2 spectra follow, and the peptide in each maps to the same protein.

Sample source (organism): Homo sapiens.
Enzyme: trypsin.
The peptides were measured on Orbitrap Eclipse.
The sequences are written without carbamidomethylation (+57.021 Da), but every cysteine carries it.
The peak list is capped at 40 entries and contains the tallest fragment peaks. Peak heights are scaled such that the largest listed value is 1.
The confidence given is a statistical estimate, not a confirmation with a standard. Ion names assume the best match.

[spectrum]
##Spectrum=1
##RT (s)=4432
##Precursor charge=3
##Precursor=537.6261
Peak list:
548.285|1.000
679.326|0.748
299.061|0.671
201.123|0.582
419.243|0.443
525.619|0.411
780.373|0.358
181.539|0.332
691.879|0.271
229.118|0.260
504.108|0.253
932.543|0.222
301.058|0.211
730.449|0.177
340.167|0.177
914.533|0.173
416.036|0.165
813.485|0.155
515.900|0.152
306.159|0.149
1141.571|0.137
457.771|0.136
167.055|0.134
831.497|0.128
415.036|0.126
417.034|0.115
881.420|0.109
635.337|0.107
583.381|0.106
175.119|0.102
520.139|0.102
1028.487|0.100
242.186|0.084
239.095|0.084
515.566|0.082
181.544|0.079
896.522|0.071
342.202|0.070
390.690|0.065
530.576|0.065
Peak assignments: y1+ +R (175.119), y2+ +M (306.159), y3+ +L (419.243), y4+ +E (548.285), y5+ +M (679.326), y5++ (340.167), y6+ +T (780.373), y6++ (390.690), y7+ +T (881.420), y8+ +F (1028.487), y9+ +L (1141.571), y10++ +K (635.337), y11++ +L (691.879), b2+ +DL (229.118), b3+ +L (342.202), b5+ +KL (583.381), b6+ +F (730.449), b7+ +T (831.497), b8+ +T (932.543), b7-H2O+ (813.485), b8-H2O+ (914.533), b8-H2O++ (457.771), a2+ (201.123), internal LK (242.186)
Match: DLLKLFTTMELMR
Estimated probability: 99%
Next best: nothing close

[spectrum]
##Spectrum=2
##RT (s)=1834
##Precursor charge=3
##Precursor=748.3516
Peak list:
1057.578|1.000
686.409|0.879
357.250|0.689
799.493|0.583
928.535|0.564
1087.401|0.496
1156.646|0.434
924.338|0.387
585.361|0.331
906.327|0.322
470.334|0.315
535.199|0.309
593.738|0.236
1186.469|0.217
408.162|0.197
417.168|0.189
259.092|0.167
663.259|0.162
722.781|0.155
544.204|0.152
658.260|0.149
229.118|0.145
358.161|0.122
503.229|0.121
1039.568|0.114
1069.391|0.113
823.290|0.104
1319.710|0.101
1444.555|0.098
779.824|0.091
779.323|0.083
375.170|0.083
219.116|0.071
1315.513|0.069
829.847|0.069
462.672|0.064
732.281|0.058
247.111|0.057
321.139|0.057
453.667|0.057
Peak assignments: y3+ +PIK (357.250), y4+ +L (470.334), y5+ +D (585.361), y6+ +T (686.409), y7+ +I (799.493), y8+ +E (928.535), y9+ +E (1057.578), y10+ +V (1156.646), y11+ +Y (1319.710), b2+ +M[Oxidation]V (247.111), b3+ +Q (375.170), b4+ +Q (503.229), b5+ +C (663.259), b6+ +C (823.290), b7+ +T (924.338), b8+ +Y (1087.401), b9+ +V (1186.469), b10+ +E (1315.513), b11+ +E (1444.555), y9-H2O+ (1039.568), b7-H2O+ (906.327), b8-H2O+ (1069.391), a2+ (219.116), internal VE (229.118), internal EE (259.092), internal VEE (358.161)
Match: M[Oxidation]VQQCCTYVEEITDLPIK
Estimated probability: 99%
Next best: nothing close

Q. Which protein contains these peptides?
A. 26S proteasome non-ATPase regulatory subunit 12 (PSMD12, O00232).

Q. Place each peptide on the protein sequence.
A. MVQQCCTYVEEITDLPIK (104-121), DLLKLFTTMELMR (304-316).

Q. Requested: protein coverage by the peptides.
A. 31 of its 456 residues (7%).